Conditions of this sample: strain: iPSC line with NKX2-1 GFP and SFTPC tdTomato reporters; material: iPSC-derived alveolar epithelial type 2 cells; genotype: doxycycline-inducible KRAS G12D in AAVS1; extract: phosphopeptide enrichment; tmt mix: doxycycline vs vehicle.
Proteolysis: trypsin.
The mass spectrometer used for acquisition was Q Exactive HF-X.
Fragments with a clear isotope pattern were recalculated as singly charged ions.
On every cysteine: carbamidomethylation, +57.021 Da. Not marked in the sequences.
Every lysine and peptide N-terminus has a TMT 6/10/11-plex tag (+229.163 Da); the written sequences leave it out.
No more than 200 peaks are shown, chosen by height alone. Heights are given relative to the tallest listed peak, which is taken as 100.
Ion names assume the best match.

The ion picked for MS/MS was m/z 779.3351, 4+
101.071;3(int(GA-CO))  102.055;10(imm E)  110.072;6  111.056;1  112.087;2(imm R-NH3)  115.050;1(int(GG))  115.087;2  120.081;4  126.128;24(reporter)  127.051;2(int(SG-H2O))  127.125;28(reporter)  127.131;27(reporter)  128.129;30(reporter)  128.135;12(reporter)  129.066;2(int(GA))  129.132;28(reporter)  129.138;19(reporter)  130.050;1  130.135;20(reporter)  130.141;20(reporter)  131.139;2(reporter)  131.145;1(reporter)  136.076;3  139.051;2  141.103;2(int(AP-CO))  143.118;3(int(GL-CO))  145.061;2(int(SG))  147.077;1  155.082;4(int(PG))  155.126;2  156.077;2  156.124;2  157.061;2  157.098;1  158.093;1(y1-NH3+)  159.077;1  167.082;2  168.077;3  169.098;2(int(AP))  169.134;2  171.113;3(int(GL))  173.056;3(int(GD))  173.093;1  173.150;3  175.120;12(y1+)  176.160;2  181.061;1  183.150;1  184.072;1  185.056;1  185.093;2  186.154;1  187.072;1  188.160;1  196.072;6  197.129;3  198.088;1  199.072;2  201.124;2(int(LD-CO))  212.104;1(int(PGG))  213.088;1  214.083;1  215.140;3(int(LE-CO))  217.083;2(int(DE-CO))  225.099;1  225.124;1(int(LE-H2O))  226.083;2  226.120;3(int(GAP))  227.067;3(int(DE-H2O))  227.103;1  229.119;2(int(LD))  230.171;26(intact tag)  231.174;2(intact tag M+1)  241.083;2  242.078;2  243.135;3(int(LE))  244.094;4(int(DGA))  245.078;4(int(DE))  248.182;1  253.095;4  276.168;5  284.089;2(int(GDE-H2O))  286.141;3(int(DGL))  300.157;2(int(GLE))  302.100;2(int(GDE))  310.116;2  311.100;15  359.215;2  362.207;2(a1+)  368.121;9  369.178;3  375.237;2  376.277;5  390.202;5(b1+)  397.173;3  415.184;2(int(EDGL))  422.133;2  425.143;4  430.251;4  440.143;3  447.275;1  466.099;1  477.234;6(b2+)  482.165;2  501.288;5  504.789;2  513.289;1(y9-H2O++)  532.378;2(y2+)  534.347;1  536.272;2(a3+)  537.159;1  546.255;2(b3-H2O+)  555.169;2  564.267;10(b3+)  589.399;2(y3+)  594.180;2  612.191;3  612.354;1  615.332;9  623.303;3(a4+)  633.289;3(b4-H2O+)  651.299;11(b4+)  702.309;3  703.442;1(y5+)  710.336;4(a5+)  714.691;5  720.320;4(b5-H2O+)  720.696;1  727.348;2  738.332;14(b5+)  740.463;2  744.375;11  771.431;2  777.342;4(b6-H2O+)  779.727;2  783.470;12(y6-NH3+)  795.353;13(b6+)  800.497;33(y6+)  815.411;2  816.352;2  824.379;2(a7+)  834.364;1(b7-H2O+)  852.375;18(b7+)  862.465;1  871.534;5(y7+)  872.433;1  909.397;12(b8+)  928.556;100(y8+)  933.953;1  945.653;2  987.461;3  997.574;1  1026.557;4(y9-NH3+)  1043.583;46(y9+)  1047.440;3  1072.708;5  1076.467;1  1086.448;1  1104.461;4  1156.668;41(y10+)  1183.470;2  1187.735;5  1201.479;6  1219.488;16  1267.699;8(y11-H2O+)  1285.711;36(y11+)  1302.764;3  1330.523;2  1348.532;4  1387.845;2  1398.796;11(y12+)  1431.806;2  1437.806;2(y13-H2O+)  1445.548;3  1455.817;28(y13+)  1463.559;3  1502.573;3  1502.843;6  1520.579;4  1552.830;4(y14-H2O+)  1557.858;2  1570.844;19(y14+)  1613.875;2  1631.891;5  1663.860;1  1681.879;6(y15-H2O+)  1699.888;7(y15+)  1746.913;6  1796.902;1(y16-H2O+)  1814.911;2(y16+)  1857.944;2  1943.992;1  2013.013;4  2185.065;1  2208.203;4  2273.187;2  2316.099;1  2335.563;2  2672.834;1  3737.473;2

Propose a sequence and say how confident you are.
CSSSSGGGS(+79.97)S(+79.97)GDEDGLELDGAPGGGKR - 99%

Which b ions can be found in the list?
b1, b2, b3, b4, b5, b6, b7 and b8.